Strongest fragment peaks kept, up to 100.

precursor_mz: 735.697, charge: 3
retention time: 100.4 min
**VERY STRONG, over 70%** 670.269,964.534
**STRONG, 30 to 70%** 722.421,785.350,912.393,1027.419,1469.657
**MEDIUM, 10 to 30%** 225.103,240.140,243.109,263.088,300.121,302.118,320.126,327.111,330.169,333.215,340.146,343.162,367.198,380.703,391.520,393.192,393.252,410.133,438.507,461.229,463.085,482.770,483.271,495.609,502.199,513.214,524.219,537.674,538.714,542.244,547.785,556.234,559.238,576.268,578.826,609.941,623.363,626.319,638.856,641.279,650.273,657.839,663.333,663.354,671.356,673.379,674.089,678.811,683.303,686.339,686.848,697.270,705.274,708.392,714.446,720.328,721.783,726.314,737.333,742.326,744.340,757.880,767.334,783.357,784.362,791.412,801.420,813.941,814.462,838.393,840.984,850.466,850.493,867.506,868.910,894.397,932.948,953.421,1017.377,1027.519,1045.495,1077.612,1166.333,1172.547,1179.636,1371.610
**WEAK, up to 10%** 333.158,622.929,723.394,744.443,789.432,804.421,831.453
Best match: NPEEAELEDTLNQVMVVFK, confident
Modified residues: none; Calculated mass: 2204.0671 Da; Explained intensity: 26%; Backbone bonds with an ion: 10 of 18; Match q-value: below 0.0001; Protein match: Cullin-1 (CUL1, Q13616); Taxon: Homo sapiens; Measured neutral mass: 2204.069 Da; Residues whose order the peaks leave open: N1-E6, M15-V16, V17-K19
Fragment matches:
* 330.169 = internal-DTL
* 393.252 = y_3+
* 482.770 = y_8++
* 623.363 = y_5+
* 670.269 = b_6+
* 722.421 = y_6+
* 783.357 = b_7+
* 850.493 = y_7+
* 894.397 = b_8-H2O+
* 912.393 = b_8+
* 964.534 = y_8+
* 1027.419 = b_9+
* 1077.612 = y_9+

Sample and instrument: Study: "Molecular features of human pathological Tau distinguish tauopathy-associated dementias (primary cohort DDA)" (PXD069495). Derived from Homo sapiens. The sample: material: cerebral cortex; clinical group: Alzheimer disease; extract: sarkosyl-insoluble fraction. Proteolytic enzyme: trypsin. What were the spectra measured on? timsTOF Pro.